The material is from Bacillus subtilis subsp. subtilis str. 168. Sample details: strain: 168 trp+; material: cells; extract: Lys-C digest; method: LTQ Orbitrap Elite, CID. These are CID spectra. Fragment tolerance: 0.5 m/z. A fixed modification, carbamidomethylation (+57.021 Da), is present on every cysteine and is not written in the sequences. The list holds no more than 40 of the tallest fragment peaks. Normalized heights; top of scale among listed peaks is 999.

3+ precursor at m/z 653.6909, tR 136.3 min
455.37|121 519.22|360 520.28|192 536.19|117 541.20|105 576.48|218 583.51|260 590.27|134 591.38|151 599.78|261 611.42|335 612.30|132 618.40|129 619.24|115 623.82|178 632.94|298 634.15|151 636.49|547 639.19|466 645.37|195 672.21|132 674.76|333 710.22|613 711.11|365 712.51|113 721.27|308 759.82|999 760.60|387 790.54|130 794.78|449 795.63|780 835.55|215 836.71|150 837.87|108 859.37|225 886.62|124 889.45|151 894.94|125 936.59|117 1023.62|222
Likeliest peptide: GANQAVAAARLGAQVFMVGK
Assignment confidence: high
Chemical formula: C85H143N27O24S
Error: -0.6 ppm
Matched intensity: 39%
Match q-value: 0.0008
Source protein: Ribokinase (rbsK, P36945)
Species: Bacillus subtilis
Neutral mass: 1958.051 Da
Order taken from the database: G1-A2, A9-L11, G12-A13, Q14-K20
Assigned peaks:
936.59	y9
639.19	y12++ +ARL
674.76	y13++ +A
710.22	y14++ +A
759.82	y15++ +V
794.78	y16++ +A
859.37	y17++ +Q
611.42	y18+++ +N
541.20	b6
1023.62	b11
576.48	b13++ +GA